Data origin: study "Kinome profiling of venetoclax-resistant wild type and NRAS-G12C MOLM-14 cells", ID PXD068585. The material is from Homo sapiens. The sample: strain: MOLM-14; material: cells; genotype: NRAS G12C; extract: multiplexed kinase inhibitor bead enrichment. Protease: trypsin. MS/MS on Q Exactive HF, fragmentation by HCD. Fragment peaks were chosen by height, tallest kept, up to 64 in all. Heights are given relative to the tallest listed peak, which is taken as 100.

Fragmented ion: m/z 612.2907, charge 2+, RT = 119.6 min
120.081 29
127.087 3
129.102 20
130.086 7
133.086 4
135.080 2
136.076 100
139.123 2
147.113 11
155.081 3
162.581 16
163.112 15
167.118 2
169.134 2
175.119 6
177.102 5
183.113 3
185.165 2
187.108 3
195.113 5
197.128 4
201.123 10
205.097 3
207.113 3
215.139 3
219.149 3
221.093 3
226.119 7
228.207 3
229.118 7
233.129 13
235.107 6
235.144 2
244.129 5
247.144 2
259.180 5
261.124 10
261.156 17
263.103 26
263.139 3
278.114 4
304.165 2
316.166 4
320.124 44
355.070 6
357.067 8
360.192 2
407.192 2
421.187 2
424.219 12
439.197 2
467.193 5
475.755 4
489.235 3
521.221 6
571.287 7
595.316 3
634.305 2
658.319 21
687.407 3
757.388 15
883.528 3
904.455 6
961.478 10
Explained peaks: 136.076 = immonium Y | 320.124 = b3 | 120.081 = immonium F | 263.103 = b2 | 658.319 = y5 | 129.102 = y1-H2O | 261.156 = y2 | 757.388 = y6 | 424.219 = y3 | 147.113 = y1 | 961.478 = y8 | 571.287 = y4 | 130.086 = y1-NH3 | 235.107 = a2 | 904.455 = y7 | 177.102 = internal GF-CO | 467.193 = b4 | 244.129 = y2-NH3 | 278.114 = internal YN | 219.149 = internal FV-CO | 221.093 = internal YG | 205.097 = internal GF | 187.108 = internal VS | 439.197 = a4 | 247.144 = internal FV | 407.192 = y3-NH3 | 304.165 = internal GFV
Putative peptide: [+42.0106]-GYGFVSFYNK (prob. 0.90)
Modified residues: acetylation on the N-terminus
Elemental formula: C60H78N12O16
Theoretical neutral mass: 1222.5659 Da
Precursor mass error: +0.8 ppm
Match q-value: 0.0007
Taxon: Homo sapiens
Order not fixed by the main ion series: G1-Y2